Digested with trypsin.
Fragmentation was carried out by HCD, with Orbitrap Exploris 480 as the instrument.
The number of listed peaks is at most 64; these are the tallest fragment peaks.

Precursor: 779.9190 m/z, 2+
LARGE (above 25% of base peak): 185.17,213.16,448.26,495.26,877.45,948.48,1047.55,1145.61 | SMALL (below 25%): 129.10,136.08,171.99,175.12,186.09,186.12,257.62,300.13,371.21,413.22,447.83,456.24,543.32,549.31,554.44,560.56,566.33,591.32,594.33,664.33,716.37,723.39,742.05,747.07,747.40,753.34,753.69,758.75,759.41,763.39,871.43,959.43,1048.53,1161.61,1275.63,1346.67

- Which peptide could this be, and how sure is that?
  VLANNVANVDTPGFK - 99%

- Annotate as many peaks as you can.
    129.10 y1-18
  185.17 a2
  186.09 internal-AN
  213.16 b2
  300.13 internal-ANN
  448.26 y4
  495.26 b5-17
  549.31 y5
  594.33 b6-17
  664.33 y6
  763.39 y7
  877.45 y8
  948.48 y9
  1047.55 y10
  1161.61 y11
  1275.63 y12
  1346.67 y13

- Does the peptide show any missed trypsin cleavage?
  None were missed.

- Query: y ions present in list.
  y4, y5, y6, y7, y8, y9, y10, y11, y12 and y13.

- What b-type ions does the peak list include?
  b2.

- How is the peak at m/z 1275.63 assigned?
  m/z 1275.63 represents y12, namely the last 12 residues (NNVANVDTPGFK), charge 1+.